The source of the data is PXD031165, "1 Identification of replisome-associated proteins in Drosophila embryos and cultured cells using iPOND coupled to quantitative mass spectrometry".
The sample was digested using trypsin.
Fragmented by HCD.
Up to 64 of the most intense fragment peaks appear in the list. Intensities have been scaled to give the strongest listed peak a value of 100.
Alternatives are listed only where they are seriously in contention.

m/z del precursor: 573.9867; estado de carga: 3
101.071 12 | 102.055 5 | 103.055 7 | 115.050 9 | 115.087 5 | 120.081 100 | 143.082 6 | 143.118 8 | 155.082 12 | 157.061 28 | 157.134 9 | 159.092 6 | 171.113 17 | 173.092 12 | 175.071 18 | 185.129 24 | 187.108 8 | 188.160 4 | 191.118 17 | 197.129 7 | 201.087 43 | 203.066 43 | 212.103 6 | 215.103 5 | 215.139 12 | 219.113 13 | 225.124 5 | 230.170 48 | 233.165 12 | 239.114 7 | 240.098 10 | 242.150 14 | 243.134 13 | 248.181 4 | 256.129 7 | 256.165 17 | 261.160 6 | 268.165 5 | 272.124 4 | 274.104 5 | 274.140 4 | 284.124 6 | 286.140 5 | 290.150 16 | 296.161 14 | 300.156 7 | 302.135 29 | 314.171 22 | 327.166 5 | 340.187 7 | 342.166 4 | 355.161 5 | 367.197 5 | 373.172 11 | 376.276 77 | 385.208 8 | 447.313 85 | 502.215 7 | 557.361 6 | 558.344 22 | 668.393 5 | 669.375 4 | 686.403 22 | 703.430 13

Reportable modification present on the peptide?
Yes. Present: a TMT 6/10/11-plex tag on K14.

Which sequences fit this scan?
{"SDVAELAAFLQQAK(+229.16)": "99%"}

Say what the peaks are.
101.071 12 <immonium Q> | 102.055 5 <immonium E> | 103.055 7 <none> | 115.050 9 <none> | 115.087 5 <int. AA-CO> | 120.081 100 <immonium F> | 143.082 6 <int. AA> | 143.118 8 <int. VA-CO> | 155.082 12 <none> | 157.061 28 <none> | 157.134 9 <int. LA-CO> | 159.092 6 <none> | 171.113 17 <int. VA> | 173.092 12 <int. AE-CO> | 175.071 18 <a2> | 185.129 24 <int. LA> | 187.108 8 <int. DV-CO> | 188.160 4 <none> | 191.118 17 <int. AF-CO> | 197.129 7 <none> | 201.087 43 <int. AE> | 203.066 43 <b2> | 212.103 6 <none> | 215.103 5 <int. DV> | 215.139 12 <int. EL-CO> | 219.113 13 <int. AF> | 225.124 5 <int. EL-H2O> | 230.170 48 <intact tag> | 233.165 12 <int. FL-CO> | 239.114 7 <none> | 240.098 10 <none> | 242.150 14 <int. LQ> | 243.134 13 <int. EL> | 248.181 4 <none> | 256.129 7 <none> | 256.165 17 <int. LAA> | 261.160 6 <int. FL> | 268.165 5 <none> | 272.124 4 <none> | 274.104 5 <none> | 274.140 4 <a3> | 284.124 6 <b3-H2O> | 286.140 5 <int. DVA> | 290.150 16 <int. AAF> | 296.161 14 <int. AEL-H2O> | 300.156 7 <int. VAE> | 302.135 29 <b3> | 314.171 22 <int. AEL> | 327.166 5 <none> | 340.187 7 <none> | 342.166 4 <none> | 355.161 5 <b4-H2O> | 367.197 5 <none> | 373.172 11 <b4> | 376.276 77 <y1> | 385.208 8 <int. AELA> | 447.313 85 <y2> | 502.215 7 <b5> | 557.361 6 <y3-H2O> | 558.344 22 <y3-NH3> | 668.393 5 <none> | 669.375 4 <none> | 686.403 22 <y4-NH3> | 703.430 13 <y4>

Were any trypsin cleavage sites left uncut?
Missed sites: 0.